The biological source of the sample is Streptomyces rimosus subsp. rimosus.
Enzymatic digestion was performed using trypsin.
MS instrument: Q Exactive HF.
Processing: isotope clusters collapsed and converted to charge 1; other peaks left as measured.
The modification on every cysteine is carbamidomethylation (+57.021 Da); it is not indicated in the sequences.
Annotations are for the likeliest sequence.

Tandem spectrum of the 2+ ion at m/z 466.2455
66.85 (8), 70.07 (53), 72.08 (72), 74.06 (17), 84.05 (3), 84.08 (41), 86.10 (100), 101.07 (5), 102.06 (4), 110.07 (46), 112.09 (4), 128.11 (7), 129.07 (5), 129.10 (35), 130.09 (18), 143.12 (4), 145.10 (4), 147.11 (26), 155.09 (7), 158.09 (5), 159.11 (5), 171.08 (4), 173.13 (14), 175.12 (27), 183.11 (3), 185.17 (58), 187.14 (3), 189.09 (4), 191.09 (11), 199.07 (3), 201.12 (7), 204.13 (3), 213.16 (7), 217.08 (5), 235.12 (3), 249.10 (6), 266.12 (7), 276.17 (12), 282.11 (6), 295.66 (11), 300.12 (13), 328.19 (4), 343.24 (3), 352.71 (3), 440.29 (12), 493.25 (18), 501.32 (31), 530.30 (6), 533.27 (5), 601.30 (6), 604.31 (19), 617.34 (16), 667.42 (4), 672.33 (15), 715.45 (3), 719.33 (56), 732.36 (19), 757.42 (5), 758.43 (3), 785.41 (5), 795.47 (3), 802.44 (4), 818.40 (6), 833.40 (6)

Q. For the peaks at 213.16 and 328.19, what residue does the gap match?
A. Gap of 115.03 observed, consistent with residue mass 115.03 for aspartate (D).

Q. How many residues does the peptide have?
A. 8 residues in total.

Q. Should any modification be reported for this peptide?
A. None.

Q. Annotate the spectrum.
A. y1 (175.12); y2 (276.17); y4 (533.27); y5 (604.31); y6 (719.33); y7 (818.40); b2 (213.16); b3 (328.19); y1-NH3 (158.09); a2 (185.17); Imm-V (72.08); Imm-T (74.06); Imm-E-H2O (84.05); Imm-L/I (86.10); Imm-Q (101.07); Imm-E (102.06); Imm-R-NH3 (112.09)

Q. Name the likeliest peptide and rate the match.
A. LVDAQETR - near certain

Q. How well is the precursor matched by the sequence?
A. theoretical_mz=466.2458; error=-0.7 ppm.

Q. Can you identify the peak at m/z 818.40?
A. Assignment for m/z 818.40: y7, i.e. the last 7 residues (VDAQETR), charge 1+.

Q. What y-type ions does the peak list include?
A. y1, y2, y4, y5, y6 and y7.

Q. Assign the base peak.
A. Peak m/z 86.10 -> Imm-L/I: the immonium ion of leucine or isoleucine.